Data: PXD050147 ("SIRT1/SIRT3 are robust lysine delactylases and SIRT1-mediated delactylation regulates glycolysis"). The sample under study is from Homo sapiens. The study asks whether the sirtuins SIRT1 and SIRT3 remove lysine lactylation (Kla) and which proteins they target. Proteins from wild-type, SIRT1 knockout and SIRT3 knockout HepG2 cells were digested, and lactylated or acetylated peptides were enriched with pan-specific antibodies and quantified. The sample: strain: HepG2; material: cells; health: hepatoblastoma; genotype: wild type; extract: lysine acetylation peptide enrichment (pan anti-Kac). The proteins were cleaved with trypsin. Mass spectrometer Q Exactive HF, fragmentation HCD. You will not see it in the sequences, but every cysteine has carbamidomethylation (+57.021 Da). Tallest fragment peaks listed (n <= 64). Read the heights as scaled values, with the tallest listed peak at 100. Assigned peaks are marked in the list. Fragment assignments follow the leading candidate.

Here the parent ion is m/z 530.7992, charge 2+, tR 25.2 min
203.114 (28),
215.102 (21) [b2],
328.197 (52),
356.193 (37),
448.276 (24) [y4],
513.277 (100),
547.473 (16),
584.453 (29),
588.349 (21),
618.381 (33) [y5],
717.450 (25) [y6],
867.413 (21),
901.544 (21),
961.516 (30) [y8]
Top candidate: VDEVK(ac)STIK
Posterior probability: 99%
Other candidates: n/a
Modified residues: acetylation on K5; Elemental formula: C46H81N11O17; Calculated mass: 1059.5812 Da; Intensity explained: 29%; Bonds covered: 5 of 8; Source protein: Large ribosomal subunit protein uL1 (RPL10A, P62906); Species: Homo sapiens; Measured neutral mass: 1059.584 Da